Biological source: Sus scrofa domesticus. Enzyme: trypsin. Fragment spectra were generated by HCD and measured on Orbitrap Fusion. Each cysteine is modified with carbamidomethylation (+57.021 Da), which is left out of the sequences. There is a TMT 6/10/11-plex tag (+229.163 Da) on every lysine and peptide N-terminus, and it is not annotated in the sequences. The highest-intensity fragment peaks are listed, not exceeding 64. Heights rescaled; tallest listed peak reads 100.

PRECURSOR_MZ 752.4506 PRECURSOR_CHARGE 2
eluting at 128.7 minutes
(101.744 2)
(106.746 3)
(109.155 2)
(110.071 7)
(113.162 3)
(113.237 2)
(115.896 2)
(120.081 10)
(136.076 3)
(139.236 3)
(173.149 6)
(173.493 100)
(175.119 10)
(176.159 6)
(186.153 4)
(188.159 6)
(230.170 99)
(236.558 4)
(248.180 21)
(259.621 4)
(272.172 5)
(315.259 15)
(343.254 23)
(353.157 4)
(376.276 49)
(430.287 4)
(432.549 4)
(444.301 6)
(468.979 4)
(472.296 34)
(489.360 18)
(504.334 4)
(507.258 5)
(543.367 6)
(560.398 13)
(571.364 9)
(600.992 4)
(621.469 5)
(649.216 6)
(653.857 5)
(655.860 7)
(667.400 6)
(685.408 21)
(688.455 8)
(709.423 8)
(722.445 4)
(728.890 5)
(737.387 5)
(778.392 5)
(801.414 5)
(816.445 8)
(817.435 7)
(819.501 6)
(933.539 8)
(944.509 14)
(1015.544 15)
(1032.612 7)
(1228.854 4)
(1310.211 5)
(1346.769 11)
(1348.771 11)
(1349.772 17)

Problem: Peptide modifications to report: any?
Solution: Modifications to report: none.

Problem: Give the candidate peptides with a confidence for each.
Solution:
* LEVNMQALK: 0.99

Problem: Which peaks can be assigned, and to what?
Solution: y1 376.276 | y2 489.360 | y3 560.398 | y4 688.455 | y5 819.501 | y6 933.539 | y7 1032.612 | b1 343.254 | b2 472.296 | b3 571.364 | b4 685.408 | b5 816.445 | b6 944.509 | b7 1015.544 | b4-18 667.400 | a1 315.259 | a2 444.301 | a3 543.367 | whole tag 230.170

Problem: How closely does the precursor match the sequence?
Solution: Error in ppm: -2.0 (calculated m/z 752.4521).

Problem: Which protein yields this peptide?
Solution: Myosin-11 (A0A480XQF0), residues 1595 to 1603 (other genes whose proteins hold it: 23).